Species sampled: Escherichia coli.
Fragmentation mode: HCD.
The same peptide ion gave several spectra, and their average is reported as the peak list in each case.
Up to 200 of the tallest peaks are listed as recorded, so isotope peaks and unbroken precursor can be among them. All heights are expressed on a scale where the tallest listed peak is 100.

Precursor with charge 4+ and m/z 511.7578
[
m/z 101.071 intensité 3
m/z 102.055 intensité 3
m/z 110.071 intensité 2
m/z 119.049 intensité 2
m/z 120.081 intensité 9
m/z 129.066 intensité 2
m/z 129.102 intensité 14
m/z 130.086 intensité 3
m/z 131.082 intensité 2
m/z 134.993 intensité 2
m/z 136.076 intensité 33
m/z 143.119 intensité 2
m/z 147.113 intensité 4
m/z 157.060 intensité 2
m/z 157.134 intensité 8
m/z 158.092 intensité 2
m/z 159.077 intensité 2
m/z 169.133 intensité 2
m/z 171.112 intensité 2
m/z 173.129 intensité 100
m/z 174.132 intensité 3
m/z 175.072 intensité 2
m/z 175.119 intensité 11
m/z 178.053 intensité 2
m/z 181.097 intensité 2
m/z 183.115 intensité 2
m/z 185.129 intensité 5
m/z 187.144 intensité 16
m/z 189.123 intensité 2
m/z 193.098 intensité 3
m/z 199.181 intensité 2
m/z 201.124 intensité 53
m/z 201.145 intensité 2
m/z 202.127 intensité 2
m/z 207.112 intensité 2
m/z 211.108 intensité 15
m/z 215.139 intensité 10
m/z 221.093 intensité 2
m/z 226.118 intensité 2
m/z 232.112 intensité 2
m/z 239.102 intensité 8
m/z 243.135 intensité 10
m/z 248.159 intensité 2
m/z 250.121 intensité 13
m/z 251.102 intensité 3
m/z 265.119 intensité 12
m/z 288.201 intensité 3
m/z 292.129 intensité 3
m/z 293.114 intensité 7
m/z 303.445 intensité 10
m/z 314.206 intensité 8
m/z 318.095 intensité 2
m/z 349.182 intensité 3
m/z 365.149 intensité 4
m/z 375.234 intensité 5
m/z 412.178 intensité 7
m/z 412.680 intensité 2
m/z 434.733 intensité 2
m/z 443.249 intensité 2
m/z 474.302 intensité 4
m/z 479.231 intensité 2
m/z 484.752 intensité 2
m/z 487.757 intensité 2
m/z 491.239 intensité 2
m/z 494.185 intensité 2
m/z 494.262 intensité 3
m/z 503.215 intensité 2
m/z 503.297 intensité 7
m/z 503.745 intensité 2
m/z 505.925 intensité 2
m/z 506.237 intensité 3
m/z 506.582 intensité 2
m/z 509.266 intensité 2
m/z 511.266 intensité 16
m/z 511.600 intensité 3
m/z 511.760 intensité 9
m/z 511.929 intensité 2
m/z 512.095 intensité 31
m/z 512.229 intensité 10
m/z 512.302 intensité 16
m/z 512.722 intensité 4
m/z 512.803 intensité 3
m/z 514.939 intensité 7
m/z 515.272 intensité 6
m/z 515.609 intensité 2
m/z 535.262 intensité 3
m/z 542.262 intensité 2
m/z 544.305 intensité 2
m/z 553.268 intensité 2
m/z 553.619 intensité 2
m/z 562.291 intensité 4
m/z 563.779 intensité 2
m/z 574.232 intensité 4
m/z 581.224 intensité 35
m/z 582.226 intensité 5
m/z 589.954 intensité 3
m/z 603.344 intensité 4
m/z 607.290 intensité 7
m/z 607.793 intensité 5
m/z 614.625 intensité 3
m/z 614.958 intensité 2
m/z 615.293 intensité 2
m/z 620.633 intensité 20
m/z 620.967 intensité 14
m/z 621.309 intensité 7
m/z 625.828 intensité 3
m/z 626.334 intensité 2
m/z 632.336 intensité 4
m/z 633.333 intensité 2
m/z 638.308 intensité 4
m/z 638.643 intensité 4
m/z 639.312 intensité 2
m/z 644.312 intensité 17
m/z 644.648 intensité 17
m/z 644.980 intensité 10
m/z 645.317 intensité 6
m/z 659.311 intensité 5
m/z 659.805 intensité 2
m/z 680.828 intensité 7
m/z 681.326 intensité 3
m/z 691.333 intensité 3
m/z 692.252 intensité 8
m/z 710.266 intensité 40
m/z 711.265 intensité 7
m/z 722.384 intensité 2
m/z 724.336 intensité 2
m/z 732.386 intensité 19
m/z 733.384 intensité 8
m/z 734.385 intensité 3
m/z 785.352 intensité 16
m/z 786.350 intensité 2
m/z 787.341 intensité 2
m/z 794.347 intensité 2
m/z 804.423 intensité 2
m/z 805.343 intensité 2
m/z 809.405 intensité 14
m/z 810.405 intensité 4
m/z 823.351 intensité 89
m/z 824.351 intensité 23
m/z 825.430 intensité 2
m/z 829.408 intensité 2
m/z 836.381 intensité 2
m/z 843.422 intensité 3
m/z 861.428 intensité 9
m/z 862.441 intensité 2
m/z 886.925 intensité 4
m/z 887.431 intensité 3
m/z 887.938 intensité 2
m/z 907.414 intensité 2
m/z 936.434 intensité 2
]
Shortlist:
1. LASDDFRSKYQTEQSLR (0.99)
PTMs: none; Matched intensity: 22%; Bond coverage: 11 of 16; Order taken from the database: F6-Y10, Q11-T12
What each peak is: immonium Y 136.076; y15^3 620.633; y16^3+i 644.648; y16^3 644.312; y15^3+i 620.967; y1 175.119; y16^3+2i 644.980; immonium F 120.081; y7 861.428; precursor^4 511.760; a2 157.134; y4 503.297; y12^3 514.939; y15^3+2i 621.309; y12^3+i 515.272; y16^3+3i 645.317; b2 185.129; y3 375.234; y5 632.336; y14^2 886.925; immonium E 102.055; y7-H2O 843.422; immonium Q 101.071; y14^2+i 887.431; y2 288.201; y7+i 862.441; y1-NH3 158.092; y14^2+2i 887.938; y12^3+2i 515.609; y13^2 829.408; y5+i 633.333; y8-H2O^2 503.745